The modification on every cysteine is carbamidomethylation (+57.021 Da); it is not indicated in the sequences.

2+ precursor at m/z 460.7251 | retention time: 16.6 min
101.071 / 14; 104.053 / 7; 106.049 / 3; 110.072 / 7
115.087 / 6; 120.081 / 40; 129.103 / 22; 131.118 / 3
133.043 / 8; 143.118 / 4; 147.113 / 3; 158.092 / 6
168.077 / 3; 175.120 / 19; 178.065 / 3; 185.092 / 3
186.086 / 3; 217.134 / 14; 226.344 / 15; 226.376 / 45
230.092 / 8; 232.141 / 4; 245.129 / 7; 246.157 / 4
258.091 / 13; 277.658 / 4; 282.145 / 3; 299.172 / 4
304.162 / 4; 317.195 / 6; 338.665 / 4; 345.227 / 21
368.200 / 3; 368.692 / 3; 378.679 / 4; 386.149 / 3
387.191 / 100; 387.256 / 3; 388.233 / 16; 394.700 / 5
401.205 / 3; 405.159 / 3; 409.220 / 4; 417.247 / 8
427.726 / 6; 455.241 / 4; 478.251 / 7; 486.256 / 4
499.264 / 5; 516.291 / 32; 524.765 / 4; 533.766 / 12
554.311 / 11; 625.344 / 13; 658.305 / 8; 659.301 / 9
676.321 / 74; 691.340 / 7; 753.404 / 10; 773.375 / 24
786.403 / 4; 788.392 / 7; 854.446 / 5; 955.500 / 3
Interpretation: FPCQAAAR - almost certain
Mods: only the fixed ones
Calculated monoisotopic mass: 919.4334 Da
Error: +2.4 ppm
Explained intensity: 57%
Order not fixed by the main ion series: none
What each peak is:
101.071 / 14 immonium Q; 104.053 / 7 ?; 106.049 / 3 ?; 110.072 / 7 ?
115.087 / 6 ?; 120.081 / 40 immonium F; 129.103 / 22 ?; 131.118 / 3 ?
133.043 / 8 immonium C(cam); 143.118 / 4 ?; 147.113 / 3 ?; 158.092 / 6 y1-NH3
168.077 / 3 ?; 175.120 / 19 y1; 178.065 / 3 ?; 185.092 / 3 ?
186.086 / 3 ?; 217.134 / 14 a2; 226.344 / 15 ?; 226.376 / 45 ?
230.092 / 8 ?; 232.141 / 4 ?; 245.129 / 7 b2; 246.157 / 4 y2
258.091 / 13 internal-PC; 277.658 / 4 ?; 282.145 / 3 ?; 299.172 / 4 ?
304.162 / 4 ?; 317.195 / 6 y3; 338.665 / 4 y6 2+; 345.227 / 21 ?
368.200 / 3 ?; 368.692 / 3 ?; 378.679 / 4 y7-NH3 2+; 386.149 / 3 internal-PCQ
387.191 / 100 y7 2+; 387.256 / 3 ?; 388.233 / 16 y4; 394.700 / 5 ?
401.205 / 3 ?; 405.159 / 3 b3; 409.220 / 4 ?; 417.247 / 8 ?
427.726 / 6 ?; 455.241 / 4 ?; 478.251 / 7 ?; 486.256 / 4 ?
499.264 / 5 y5-NH3; 516.291 / 32 y5; 524.765 / 4 ?; 533.766 / 12 ?
554.311 / 11 ?; 625.344 / 13 ?; 658.305 / 8 ?; 659.301 / 9 y6-NH3
676.321 / 74 y6; 691.340 / 7 ?; 753.404 / 10 ?; 773.375 / 24 y7
786.403 / 4 ?; 788.392 / 7 ?; 854.446 / 5 ?; 955.500 / 3 ?

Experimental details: Sample source (organism): Homo sapiens. Recorded for this sample: strain: MCF7; material: cells; extract: pan-14-3-3 immunoprecipitation. The proteins were cleaved with trypsin. Mass spectrometer Orbitrap Exploris 480, fragmentation HCD.